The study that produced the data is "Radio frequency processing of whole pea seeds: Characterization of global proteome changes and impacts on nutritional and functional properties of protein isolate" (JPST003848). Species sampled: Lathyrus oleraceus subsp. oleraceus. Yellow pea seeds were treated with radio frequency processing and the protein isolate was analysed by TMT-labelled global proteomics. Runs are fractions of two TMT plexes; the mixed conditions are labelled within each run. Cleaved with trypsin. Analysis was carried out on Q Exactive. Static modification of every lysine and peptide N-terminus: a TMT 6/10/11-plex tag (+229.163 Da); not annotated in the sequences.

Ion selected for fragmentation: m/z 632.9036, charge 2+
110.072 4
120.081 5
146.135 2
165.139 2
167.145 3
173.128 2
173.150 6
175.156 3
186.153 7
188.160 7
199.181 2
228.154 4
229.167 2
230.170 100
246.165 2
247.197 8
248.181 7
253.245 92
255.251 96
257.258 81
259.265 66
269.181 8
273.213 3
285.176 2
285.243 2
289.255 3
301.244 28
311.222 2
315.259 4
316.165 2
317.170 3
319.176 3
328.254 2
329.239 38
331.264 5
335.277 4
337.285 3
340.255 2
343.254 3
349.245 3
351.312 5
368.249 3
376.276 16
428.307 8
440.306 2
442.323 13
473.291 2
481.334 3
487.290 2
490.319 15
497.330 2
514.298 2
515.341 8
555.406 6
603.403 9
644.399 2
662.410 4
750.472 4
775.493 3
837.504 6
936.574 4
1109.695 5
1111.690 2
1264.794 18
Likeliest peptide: VVSFINK
ID confidence: 0.99
Runners-up: none close
Elemental formula: C54[13C]8H103N11[15N]2O14; Theoretical neutral mass: 1263.7957 Da; Precursor mass error: -2.4 ppm; Matched intensity: 33%; Protein: Alpha/beta hydrolase fold-3 domain-containing protein (KIW84_073173, A0A9D4VQ65); Location: 307-313; Species: Pisum sativum; Order taken from the database: none
Peak identities: 376.276 y1, 490.319 y2, 603.403 y3, 750.472 y4, 837.504 y5, 936.574 y6, 329.239 b1, 428.307 b2, 515.341 b3, 662.410 b4, 775.493 b5, 473.291 y2-NH3, 497.330 b3-H2O, 644.399 b4-H2O, 301.244 a1, 120.081 F immonium, 230.170 intact tag